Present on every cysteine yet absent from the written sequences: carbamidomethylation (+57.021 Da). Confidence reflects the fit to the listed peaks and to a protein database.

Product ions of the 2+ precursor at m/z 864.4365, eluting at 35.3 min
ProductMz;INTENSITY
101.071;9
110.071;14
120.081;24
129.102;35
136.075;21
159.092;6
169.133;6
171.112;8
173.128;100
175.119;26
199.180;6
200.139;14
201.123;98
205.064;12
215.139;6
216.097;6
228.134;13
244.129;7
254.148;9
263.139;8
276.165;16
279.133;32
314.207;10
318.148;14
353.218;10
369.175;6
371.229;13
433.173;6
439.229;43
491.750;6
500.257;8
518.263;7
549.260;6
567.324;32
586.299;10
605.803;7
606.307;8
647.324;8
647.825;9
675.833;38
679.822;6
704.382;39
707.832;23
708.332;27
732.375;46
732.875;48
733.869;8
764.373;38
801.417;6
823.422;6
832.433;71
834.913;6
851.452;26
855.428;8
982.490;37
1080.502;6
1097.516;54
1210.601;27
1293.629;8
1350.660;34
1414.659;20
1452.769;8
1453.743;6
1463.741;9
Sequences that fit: {"SIIGM[Oxidation]IDMFHKYTR": 0.99}
Mods: oxidation on M5 | Precursor error: +2.9 ppm | Source protein: Protein S100-A7 (S100A7, P31151) | Position in protein: 9-22 | Observed mass: 1726.858 Da | Order taken from the database: S1-I2
Fragment annotation: {"Imm-H": 110.071, "Imm-F": 120.081, "Imm-Y": 136.075, "internal IG": 171.112, "a2": 173.128, "y1": 175.119, "b2": 201.123, "internal GM[Oxidation]": 205.064, "y2": 276.165, "b3": 314.207, "internal IGM[Oxidation]": 318.148, "b4-H2O": 353.218, "b4": 371.229, "internal GM[Oxidation]ID": 433.173, "y3": 439.229, "y7^2": 491.750, "b5-H2O": 500.257, "b5": 518.263, "y8^2": 549.260, "y4": 567.324, "y9^2": 605.803, "y9^2+i": 606.307, "y11-CH4SO^2": 675.833, "y5": 704.382, "y11^2": 707.832, "y11^2+i": 708.332, "y12-CH4SO^2": 732.375, "y12-CH4SO^2+i": 732.875, "y12^2": 764.373, "prec-CH4SO^2": 832.433, "y6": 851.452, "prec-H2O^2": 855.428, "y7": 982.490, "y8": 1097.516, "y9": 1210.601, "y11-CH4SO": 1350.660, "y11": 1414.659, "y12-CH4SO": 1463.741}

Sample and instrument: The sample is from Homo sapiens. Digested with trypsin. Fragmentation type: HCD.